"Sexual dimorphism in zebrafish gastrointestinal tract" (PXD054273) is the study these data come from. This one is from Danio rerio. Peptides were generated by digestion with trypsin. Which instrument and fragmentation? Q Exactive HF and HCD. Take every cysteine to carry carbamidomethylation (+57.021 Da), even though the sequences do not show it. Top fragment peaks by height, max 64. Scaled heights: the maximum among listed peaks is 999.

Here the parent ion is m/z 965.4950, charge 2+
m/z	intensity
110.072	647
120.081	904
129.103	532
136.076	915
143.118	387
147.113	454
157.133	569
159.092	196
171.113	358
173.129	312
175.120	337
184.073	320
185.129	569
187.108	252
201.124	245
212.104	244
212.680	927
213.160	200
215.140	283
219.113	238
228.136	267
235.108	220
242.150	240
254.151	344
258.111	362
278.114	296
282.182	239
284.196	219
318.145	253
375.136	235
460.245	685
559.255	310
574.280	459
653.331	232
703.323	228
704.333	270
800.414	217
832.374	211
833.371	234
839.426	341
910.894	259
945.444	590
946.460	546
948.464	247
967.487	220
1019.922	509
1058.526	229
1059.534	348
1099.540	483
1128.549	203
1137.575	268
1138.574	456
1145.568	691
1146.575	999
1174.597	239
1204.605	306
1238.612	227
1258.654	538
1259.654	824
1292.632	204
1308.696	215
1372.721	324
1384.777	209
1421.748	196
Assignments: y1 +K (147.113) | y4 +PES (460.245) | y5 +N (574.280) | y6 +E (703.323) | y7 +E (832.374) | y8 +I (945.444) | y9 +I (1058.526) | y10 +S (1145.568) | y11 +I (1258.654) | b2 +AI (185.129) | b3 +V (284.196) | b5 +DC (559.255) | y1-H2O (129.103) | y10-NH3 (1128.549) | a2 (157.133) | int. VDC (375.136) | y11+i (1259.654)
Best candidate: AIVDCIISIIEENPESK
Probability: 0.99
Not ruled out: none found
PTMs: only the fixed ones
Chemical formula: C83H140N20O30S
Calculated mass: 1928.9765 Da
Explained intensity: 31%
Backbone bonds with an ion: 12 of 16
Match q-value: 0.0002
Species: Danio rerio
Neutral mass: 1928.975 Da
Order taken from the database: A1-I2, D4-C5, P14-S16